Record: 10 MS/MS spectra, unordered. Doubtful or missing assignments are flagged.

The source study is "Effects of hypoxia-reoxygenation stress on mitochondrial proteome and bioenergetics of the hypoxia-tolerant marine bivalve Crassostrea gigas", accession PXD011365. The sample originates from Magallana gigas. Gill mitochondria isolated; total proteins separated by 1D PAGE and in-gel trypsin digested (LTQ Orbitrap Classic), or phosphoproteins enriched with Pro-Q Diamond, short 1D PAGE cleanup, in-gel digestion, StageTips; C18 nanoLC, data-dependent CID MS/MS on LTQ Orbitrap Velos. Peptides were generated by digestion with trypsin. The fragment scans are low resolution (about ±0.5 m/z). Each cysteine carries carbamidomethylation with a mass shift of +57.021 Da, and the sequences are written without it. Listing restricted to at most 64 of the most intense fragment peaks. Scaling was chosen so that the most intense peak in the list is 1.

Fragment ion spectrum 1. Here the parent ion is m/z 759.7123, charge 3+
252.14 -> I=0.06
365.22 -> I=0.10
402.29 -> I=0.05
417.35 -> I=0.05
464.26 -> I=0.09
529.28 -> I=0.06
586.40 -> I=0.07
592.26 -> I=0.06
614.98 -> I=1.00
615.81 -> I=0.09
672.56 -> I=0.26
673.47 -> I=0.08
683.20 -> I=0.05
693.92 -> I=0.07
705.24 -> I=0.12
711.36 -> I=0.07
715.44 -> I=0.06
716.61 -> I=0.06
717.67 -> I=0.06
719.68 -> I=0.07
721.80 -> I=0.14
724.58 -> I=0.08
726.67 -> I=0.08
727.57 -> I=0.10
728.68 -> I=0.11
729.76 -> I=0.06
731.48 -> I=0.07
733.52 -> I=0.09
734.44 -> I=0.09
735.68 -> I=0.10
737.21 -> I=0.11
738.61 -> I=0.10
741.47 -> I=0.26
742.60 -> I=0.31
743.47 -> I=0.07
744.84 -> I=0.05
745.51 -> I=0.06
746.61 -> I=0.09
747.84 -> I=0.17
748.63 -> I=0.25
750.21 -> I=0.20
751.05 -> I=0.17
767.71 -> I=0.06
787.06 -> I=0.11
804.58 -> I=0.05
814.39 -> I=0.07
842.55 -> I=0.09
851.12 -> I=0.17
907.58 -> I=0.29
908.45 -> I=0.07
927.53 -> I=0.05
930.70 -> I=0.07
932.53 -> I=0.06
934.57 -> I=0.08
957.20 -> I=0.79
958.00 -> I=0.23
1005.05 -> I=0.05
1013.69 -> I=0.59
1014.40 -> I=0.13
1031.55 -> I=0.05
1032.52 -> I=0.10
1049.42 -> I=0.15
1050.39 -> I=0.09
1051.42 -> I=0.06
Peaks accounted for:
614.98 y10(2+)
672.56 y11(2+) +N[+0.9840]
787.06 y13(2+) +ND
851.12 y14(2+) +Q
907.58 y15(2+) +I
957.20 y16(2+) +V
1013.69 y17(2+) +I
252.14 b2 +NH
365.22 b3 +I
464.26 b4 +V
705.24 b6 +IQ
934.57 b8 +ND
1049.42 b9 +N[+0.9840]
1050.39 b9+i
Hits:
1. NHIVIQNDN[+0.9840]NRLSPEDIER	good

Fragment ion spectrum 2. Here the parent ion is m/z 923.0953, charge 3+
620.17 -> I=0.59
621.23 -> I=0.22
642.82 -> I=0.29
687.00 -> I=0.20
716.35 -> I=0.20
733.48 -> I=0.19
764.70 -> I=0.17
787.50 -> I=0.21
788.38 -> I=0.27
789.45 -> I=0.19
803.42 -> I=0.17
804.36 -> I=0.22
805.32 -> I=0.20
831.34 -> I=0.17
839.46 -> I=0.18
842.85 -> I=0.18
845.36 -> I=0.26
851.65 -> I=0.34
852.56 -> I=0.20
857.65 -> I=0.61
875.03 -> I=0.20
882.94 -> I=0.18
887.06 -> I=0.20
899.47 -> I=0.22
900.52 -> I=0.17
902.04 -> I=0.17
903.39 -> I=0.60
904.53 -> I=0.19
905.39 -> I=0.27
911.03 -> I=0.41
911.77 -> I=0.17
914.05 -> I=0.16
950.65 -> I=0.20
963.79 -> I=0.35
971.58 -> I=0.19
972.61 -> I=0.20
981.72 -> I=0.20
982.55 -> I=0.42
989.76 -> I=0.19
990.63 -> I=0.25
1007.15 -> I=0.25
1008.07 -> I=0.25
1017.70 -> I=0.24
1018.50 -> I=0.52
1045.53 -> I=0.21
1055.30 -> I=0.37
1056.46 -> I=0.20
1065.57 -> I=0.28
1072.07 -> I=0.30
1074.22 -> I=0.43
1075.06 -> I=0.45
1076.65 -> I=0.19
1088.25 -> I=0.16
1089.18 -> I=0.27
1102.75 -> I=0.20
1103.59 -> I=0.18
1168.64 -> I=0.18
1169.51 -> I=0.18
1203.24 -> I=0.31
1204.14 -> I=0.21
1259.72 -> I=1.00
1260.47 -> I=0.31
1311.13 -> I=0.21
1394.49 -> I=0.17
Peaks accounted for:
620.17 y6
733.48 y7 +I
804.36 y8 +A
903.39 y9 +V
687.00 y14(2+)
1394.49 b12
839.46 b15(2+) +PDA
882.94 b16(2+) +S
1017.70 b19(2+) +VVA
1074.22 b20(2+) +I
1102.75 b21(2+) +G
621.23 y6+i
904.53 y9+i
Hits:
1. ELSDPAHSCSFYPDASVVAIGTETGR as its M+1 isotope	good

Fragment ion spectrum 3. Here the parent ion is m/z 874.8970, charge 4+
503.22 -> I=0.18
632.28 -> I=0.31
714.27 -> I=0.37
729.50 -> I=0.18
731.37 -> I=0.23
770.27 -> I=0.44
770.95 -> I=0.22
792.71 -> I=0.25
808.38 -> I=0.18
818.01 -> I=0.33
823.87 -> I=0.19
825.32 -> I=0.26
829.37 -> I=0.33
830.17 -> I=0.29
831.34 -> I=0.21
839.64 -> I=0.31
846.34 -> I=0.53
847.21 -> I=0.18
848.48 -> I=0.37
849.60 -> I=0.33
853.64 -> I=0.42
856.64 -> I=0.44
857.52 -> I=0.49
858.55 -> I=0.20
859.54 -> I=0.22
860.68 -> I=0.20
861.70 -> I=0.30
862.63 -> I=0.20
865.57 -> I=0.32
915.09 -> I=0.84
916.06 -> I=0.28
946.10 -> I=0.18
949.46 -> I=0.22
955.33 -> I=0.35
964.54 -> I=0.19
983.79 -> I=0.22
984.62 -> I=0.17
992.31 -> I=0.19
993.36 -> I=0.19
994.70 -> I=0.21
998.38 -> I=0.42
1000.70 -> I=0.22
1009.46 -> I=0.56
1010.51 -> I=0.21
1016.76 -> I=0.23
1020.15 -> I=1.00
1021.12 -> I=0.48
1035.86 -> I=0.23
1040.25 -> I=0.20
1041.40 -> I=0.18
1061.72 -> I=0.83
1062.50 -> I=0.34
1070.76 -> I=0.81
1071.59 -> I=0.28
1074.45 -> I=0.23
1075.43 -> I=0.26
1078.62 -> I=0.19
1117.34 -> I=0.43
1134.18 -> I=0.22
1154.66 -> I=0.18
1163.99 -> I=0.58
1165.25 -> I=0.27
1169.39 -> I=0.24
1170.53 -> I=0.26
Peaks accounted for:
503.22 y4
632.28 y5 +E
731.37 y6 +V
846.34 y7 +D
1009.46 y8 +Y
1169.39 y9 +C
1163.99 b19(2+)
1117.34 b27(3+)
847.21 y7+i
1010.51 y8+i
Hits:
1. GIAN[+0.9840]NYYHHWIVDNMPITWCYDVENNQK as its M+1 isotope	speculative
2. GIANN[+0.9840]YYHHWIVDNMPITWCYDVENNQK as its M+1 isotope	speculative
3. GIANNYYHHWIVDNMPITWCYDVENNQK as its M+2 isotope	speculative
4. GIANNYYHHWIVDN[+0.9840]MPITWCYDVENNQK as its M+1 isotope	speculative

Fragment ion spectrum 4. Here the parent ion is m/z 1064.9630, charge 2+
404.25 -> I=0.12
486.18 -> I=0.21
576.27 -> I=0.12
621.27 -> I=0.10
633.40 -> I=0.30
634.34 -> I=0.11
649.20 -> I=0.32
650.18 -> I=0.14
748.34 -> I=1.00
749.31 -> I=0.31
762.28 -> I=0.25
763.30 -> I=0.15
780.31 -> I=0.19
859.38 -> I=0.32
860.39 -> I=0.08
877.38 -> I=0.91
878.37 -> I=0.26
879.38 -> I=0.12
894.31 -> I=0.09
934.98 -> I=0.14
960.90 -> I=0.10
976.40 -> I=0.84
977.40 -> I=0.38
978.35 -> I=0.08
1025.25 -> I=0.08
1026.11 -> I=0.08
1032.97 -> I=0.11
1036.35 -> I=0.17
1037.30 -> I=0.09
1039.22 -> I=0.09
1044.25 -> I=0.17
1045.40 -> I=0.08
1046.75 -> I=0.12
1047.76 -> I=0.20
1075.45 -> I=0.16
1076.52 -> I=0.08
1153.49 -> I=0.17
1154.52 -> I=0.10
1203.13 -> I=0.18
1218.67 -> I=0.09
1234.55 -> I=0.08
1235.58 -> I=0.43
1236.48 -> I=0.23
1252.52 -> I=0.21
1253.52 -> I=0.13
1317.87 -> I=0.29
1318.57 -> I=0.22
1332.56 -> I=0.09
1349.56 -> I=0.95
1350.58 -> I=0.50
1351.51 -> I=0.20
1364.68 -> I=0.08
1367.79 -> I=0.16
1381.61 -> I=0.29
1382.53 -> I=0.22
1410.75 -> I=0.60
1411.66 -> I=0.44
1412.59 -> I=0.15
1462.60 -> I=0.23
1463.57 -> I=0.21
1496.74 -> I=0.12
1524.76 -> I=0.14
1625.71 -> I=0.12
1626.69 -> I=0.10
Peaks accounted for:
404.25 y4
576.27 y6 +GD
633.40 y7 +G
748.34 y8 +N[+0.9840]
877.38 y9 +E
976.40 y10 +V
1075.45 y11 +V
1235.58 y12 +C
1349.56 y13 +N
1462.60 y14 +I
1625.71 y15 +Y
934.98 y18(2+) +GAD
780.31 b7
894.31 b8 +N
1153.49 b10 +CV
1252.52 b11 +V
1381.61 b12 +E
1496.74 b13 +N[+0.9840]
859.38 y9-H2O
1332.56 y13-NH3
486.18 b5-H2O
649.20 b6-H2O
762.28 b7-H2O
1036.35 b9-H2O
1234.55 b11-H2O
1364.68 b12-NH3
634.34 y7+i
650.18 b6-H2O+i
749.31 y8+i
763.30 b7-H2O+i
878.37 y9+i
977.40 y10+i
1076.52 y11+i
1154.52 b10+i
1236.48 y12+i
1253.52 b11+i
1350.58 y13+i
1382.53 b12+i
1463.57 y14+i
1626.69 y15+i
Hits:
1. EMGADYINCVVEN[+0.9840]GGDLGSK	firm

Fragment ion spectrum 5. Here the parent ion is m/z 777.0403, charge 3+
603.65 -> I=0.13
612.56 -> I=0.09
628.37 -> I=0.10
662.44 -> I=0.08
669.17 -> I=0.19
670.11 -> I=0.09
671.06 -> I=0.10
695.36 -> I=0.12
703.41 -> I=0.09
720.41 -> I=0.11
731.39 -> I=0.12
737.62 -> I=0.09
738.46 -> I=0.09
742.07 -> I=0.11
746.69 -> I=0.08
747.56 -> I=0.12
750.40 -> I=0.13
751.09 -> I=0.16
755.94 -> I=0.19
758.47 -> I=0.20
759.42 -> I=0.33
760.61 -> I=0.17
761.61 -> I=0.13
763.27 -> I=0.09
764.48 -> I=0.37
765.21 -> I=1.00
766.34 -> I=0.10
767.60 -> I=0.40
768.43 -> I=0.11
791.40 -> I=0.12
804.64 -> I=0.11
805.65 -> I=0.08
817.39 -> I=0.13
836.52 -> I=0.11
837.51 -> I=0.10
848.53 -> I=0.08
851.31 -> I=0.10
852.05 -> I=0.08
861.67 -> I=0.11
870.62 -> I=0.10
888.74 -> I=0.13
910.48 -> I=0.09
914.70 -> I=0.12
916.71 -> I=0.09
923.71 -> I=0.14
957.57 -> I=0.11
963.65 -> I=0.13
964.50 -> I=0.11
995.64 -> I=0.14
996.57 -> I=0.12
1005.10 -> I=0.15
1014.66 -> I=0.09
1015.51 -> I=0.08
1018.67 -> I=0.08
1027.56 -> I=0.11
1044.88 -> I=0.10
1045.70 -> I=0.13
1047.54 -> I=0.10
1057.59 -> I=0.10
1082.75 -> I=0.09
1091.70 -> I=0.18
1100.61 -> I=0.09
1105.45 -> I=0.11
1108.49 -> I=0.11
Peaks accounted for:
703.41 y5
817.39 y6 +N
612.56 y10(2+)
750.40 y12(2+) +YI
870.62 b16(2+)
963.65 b17(2+) +W
1027.56 b18(2+) +Q
1091.70 b19(2+) +Q
Hits:
1. WDGGGKEVYITGTFNNWQQK as its M+1 isotope	firm

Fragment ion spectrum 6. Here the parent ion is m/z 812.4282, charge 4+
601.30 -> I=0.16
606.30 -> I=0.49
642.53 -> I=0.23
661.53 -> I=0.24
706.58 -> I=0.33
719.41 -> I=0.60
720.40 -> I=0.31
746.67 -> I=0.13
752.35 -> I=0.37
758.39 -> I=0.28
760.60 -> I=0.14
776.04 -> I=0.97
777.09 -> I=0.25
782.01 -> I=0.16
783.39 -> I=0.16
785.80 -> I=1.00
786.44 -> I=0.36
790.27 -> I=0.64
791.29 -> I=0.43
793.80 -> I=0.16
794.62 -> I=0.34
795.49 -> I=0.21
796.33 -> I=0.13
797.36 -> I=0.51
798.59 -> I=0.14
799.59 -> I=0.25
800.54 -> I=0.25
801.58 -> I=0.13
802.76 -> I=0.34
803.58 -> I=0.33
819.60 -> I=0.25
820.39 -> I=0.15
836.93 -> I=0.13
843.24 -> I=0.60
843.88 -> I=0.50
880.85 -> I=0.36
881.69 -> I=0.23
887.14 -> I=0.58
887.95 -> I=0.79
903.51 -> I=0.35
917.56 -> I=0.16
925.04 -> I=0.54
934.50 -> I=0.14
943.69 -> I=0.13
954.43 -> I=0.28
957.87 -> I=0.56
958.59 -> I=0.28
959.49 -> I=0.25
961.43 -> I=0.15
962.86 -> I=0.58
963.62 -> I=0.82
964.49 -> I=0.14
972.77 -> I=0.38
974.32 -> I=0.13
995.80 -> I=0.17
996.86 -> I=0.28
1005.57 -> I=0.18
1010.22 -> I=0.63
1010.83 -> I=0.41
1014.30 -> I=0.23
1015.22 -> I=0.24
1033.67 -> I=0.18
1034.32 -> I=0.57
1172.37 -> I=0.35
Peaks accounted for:
606.30 y5
719.41 y6 +L
903.51 y8 +LA
661.53 y12(2+)
706.58 b15(2+)
1172.37 b24(2+)
642.53 b14(2+) or b20(3+)
720.40 y6+i
Hits:
1. KAGAAIAAGCTVVLKPAEDTPYSALALCDLAK as its M+1 isotope	good

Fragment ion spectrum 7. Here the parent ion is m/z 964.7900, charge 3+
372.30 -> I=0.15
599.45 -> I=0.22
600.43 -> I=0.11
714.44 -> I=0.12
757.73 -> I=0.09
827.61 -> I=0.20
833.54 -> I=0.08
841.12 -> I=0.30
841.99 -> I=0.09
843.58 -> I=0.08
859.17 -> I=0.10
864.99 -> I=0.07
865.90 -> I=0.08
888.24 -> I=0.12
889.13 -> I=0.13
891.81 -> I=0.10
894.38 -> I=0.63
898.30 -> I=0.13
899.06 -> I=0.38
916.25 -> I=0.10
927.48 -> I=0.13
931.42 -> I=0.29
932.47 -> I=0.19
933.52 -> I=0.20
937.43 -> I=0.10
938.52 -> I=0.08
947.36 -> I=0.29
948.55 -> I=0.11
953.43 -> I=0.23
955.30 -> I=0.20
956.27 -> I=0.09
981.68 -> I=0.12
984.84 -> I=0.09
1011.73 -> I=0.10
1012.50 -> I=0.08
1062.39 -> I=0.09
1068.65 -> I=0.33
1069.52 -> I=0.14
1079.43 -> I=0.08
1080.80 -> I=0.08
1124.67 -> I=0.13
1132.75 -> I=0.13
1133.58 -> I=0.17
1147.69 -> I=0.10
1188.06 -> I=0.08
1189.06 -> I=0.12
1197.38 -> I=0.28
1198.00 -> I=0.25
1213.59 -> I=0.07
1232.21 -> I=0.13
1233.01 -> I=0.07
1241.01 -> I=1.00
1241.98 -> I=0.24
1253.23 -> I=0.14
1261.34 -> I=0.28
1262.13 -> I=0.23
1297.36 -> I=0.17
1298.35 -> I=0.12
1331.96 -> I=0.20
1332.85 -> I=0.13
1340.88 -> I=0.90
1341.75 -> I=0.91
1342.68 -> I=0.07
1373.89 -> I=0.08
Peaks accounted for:
372.30 y3 +PQK
599.45 y6 +GGL
714.44 y7 +N[+0.9840]
931.42 y9 +GC
1062.39 y10 +M
841.12 y15(2+)
898.30 y16(2+) +D
955.30 y17(2+) +L
1011.73 y18(2+) +L
1068.65 y19(2+) +N
1132.75 y20(2+) +Q
1197.38 y21(2+) +E
1241.01 y22(2+) +S
827.61 y22(3+)
1297.36 y23(2+) +L
1340.88 y24(2+) +S
894.38 y24(3+)
927.48 y25(3+) +V
859.17 b15(2+)
916.25 b16(2+) +N
981.68 b17(2+) +M
1147.69 b20(2+) +GCN[+0.9840]
1261.34 b23(2+) +GGL
1373.89 b25(2+) +PQ
1188.06 y21-H2O(2+)
1080.80 b10-NH3
843.58 a8
600.43 y6+i
932.47 y9+i
Hits:
1. LVSLSEQNLLDCSKENMGCN[+0.9840]GGLPQK	good

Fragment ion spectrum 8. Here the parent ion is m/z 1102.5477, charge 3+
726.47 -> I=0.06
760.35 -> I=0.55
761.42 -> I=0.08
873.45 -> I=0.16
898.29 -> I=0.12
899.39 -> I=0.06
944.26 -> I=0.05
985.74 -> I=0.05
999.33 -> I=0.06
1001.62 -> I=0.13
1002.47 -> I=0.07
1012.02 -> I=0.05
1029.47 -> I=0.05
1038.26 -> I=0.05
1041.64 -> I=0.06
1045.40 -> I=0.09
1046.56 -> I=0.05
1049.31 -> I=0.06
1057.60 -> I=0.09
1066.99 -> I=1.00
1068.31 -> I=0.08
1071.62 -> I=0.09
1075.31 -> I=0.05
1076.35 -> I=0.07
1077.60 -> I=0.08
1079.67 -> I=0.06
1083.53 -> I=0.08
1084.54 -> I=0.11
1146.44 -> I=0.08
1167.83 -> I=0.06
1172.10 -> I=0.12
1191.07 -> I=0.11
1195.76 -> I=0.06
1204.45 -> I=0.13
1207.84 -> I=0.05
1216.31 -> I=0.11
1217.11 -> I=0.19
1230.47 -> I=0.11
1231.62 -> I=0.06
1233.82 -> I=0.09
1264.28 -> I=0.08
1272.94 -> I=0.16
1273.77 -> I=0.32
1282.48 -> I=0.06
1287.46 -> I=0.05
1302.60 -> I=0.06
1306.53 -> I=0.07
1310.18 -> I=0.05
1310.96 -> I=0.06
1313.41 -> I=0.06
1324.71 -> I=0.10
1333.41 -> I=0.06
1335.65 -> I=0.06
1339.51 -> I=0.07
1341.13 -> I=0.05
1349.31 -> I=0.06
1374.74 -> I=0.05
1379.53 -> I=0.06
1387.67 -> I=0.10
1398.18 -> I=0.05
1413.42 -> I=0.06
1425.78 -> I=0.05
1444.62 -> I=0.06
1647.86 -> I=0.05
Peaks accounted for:
760.35 y6
873.45 y7 +L
1001.62 y9 +GA
1302.60 y12 +EAT
1204.45 y22(2+)
898.29 b7
1045.40 b8 +F
1146.44 b9 +T
1444.62 b12 +GLQ
1066.99 b18(2+)
1217.11 b22(2+)
1273.77 b23(2+) +L
1084.54 y10-H2O
1071.62 y20-H2O(2+)
761.42 y6+i
899.39 b7+i
1046.56 b8+i
Hits:
1. M[+15.9949]FFEDLVFTGLQFLGQ[+0.9840]LEATGALPCQDLK	tentative
2. M[+15.9949]FFEDLVFTGLQFLGQLEATGALPCQDLK as its M+1 isotope	speculative
3. M[+15.9949]FFEDLVFTGLQ[+0.9840]FLGQLEATGALPCQDLK	speculative

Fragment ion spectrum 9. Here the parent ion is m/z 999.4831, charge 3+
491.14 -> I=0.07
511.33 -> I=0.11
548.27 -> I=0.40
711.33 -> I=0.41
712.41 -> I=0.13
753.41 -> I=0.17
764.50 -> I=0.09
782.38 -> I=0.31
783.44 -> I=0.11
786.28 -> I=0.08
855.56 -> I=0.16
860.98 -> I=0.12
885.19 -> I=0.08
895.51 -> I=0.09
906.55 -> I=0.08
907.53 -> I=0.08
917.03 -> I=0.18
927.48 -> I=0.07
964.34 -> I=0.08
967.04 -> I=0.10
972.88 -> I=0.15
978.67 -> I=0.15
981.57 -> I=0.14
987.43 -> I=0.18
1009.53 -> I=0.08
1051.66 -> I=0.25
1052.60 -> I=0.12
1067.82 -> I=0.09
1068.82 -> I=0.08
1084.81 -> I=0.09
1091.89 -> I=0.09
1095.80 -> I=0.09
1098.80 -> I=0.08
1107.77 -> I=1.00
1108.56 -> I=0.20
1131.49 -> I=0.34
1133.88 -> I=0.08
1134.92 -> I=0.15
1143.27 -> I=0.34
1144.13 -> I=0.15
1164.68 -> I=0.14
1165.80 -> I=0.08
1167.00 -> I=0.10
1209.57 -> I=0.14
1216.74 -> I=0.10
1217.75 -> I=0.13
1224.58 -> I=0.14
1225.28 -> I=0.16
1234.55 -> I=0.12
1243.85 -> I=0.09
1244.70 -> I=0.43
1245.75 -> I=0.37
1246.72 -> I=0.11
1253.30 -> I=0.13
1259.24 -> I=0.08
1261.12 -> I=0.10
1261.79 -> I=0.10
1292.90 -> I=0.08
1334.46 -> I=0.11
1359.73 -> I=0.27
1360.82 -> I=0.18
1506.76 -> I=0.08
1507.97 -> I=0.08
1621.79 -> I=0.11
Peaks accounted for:
491.14 y4
548.27 y5 +G
711.33 y6 +Y
782.38 y7 +A
895.51 y8 +I
1009.53 y9 +N
1209.57 y11 +AE
972.88 y17(2+)
1292.90 y23(2+)
511.33 b5
855.56 b8 +SQE
1051.66 b10 +PV
1164.68 b11 +L
1107.77 b20(2+)
1143.27 b21(2+) +A
1224.58 b22(2+) +Y
1253.30 b23(2+) +G
907.53 y16-H2O(2+)
885.19 b16-H2O(2+)
1098.80 b20-H2O(2+)
712.41 y6+i
783.44 y7+i
1052.60 b10+i
1165.80 b11+i
Hits:
1. QIGIVSQEPVLFDCSIAENIAYGDNSR as its M+1 isotope	fair
2. QIGIVSQ[+0.9840]EPVLFDCSIAENIAYGDNSR	speculative

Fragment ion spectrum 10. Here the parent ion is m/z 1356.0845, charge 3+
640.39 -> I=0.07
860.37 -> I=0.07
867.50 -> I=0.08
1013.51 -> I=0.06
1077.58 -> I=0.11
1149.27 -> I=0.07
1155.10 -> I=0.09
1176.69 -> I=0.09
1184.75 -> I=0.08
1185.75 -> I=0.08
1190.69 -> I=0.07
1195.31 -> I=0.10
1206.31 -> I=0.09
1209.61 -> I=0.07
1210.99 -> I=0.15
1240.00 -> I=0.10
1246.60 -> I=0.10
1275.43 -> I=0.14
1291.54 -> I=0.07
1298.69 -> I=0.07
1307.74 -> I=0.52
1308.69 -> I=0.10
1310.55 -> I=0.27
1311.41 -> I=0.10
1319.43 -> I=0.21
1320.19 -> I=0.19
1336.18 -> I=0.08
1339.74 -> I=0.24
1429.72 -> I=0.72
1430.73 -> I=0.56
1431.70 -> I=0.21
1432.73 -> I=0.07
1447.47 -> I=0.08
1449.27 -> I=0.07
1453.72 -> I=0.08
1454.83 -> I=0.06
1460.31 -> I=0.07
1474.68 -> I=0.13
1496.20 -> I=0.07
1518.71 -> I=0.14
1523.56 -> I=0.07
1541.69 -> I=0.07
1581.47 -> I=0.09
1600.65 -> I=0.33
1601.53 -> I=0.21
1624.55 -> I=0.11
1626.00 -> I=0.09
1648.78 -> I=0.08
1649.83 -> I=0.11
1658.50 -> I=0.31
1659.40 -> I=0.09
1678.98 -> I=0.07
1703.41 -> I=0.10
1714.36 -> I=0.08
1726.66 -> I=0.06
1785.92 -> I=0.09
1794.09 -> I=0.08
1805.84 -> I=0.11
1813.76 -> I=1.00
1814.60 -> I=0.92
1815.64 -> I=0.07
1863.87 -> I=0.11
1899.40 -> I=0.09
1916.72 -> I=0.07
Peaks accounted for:
1077.58 y10
1176.69 y11 +V
1275.43 y12 +V
1429.72 y14 +PG
1307.74 y25(2+)
1449.27 y28(2+) +GIL
1600.65 y31(2+) +GVF
1714.36 y33(2+) +IN
1813.76 y35(2+) +PT
1339.74 b13
1678.98 b16 +LPQ[+0.9840]
1149.27 b22(2+)
1319.43 b25(2+) +VLQ
1298.69 y25-H2O(2+)
1430.73 y14+i
Hits:
1. QVNVPTINGVFGILPQ[+0.9840]HVPTLAVLQPGVVSVVVNDSETK	tentative
2. QVNVPTINGVFGILPQHVPTLAVLQ[+0.9840]PGVVSVVVNDSETK	speculative